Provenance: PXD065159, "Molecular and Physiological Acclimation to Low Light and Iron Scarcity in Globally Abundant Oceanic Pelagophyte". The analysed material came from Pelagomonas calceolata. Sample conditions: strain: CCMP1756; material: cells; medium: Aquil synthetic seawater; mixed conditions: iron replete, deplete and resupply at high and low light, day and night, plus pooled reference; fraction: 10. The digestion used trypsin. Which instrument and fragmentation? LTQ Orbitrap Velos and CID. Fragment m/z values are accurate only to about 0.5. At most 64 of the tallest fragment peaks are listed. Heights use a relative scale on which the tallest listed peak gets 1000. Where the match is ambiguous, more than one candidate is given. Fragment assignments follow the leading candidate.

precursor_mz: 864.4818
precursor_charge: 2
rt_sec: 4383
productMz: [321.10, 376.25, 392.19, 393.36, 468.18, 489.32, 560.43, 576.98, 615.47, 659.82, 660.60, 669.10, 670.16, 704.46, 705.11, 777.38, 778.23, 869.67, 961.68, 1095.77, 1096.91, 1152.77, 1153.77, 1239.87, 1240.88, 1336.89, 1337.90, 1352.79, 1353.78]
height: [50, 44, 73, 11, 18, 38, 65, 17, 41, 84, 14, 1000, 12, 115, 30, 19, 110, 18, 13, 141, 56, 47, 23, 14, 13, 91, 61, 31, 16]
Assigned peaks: y1 +K(tmt) 376.25, y3 +AI 560.43, y6 +PIV 869.67, y8 +PE 1095.77, y9 +G 1152.77, y11 +PS 1336.89, y11 2+ 669.10, y12 2+ +A 704.46, y13 2+ +F 778.23, b2 +(ac)-MF 321.10, b3 +A 392.19, b13 1352.79, y11-H2O 2+ 659.82, b6-H2O 615.47, b3 isotope 393.36, y8 isotope 1096.91, y9 isotope 1153.77, y11 isotope 1337.90, b13 isotope 1353.78
ID: (ac)-MFAPSGPEPIVAIK(tmt) (0.99)
PTMs: acetylation on the N-terminus and a TMT 6/10/11-plex tag on K14
Molecular formula: C78[13C]4H131N16[15N]O21S
Monoisotopic mass: 1726.9531 Da
Precursor mass error: -2.3 ppm
Explained intensity: 92%
Protein match: Pru domain-containing protein (PECAL_5P20250, A0A8J2SXZ7)
Location: 1-14
Taxon: Pelagomonas calceolata
Measured neutral mass: 1726.949 Da
Order not fixed by the main ion series: P4-S5, P7-E8, P9-V11, A12-I13